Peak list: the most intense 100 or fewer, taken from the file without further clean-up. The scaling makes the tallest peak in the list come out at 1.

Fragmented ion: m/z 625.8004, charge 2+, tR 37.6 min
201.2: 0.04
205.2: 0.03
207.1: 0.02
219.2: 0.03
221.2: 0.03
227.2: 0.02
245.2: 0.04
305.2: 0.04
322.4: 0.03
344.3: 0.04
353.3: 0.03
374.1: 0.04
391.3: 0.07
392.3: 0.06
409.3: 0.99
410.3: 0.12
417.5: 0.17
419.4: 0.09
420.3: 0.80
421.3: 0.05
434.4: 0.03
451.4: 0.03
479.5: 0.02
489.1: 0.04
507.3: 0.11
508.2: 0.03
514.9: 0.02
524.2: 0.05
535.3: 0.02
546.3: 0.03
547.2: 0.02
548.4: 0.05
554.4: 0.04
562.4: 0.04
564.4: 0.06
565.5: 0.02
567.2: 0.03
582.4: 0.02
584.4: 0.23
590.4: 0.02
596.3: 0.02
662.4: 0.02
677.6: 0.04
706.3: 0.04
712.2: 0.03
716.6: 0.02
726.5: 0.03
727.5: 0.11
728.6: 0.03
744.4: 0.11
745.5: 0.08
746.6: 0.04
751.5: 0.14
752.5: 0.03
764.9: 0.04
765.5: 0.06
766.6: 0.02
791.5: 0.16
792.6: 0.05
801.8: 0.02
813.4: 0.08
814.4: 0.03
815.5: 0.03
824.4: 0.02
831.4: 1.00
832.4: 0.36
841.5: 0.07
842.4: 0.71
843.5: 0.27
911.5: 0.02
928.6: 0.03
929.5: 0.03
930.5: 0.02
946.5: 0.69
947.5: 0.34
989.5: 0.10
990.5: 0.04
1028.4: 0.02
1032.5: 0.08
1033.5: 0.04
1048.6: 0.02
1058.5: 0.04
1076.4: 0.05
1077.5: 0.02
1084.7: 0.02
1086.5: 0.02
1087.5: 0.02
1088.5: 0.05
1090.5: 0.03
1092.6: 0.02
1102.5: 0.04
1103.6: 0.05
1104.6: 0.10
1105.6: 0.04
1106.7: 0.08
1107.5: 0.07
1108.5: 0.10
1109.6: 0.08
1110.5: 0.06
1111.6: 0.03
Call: (+304.21)-DSGYDFSR (confidence 0.99)
Mods: an iTRAQ 8-plex tag on the N-terminus
Calculated mass: 1249.5882 Da
Mass error: -1.5 ppm
Intensity explained: 54%
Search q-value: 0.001
Protein match: Sterol regulatory element-binding protein cleavage-activating protein (Scap, A2RRU4)
Observed mass: 1249.586 Da
Fragment assignments: y3 at 409.3; y4 at 524.2; y6 at 744.4; y7 at 831.4; b1 at 420.3; b2 at 507.3; b3 at 564.4; b4 at 727.5; b5 at 842.4; b6 at 989.5; y2-NH3 at 245.2; y6-H2O at 726.5; y7-H2O at 813.4; b3-H2O at 546.3; b5-H2O at 824.4; b7-H2O at 1058.5; y3 isotope at 410.3; b1 isotope at 421.3; b2 isotope at 508.2; b3 isotope at 565.5; b4 isotope at 728.6; y7 isotope at 832.4; b5 isotope at 843.5; b6 isotope at 990.5

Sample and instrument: Organism(s): Rattus rattus. Sample conditions: material: INS-1E insulinoma cells; strain: INS-1E. Proteolysis: trypsin. The spectra come from LTQ Orbitrap Velos, and fragmentation was by CID. Fragments were measured at unit resolution, so match them within 0.5 m/z.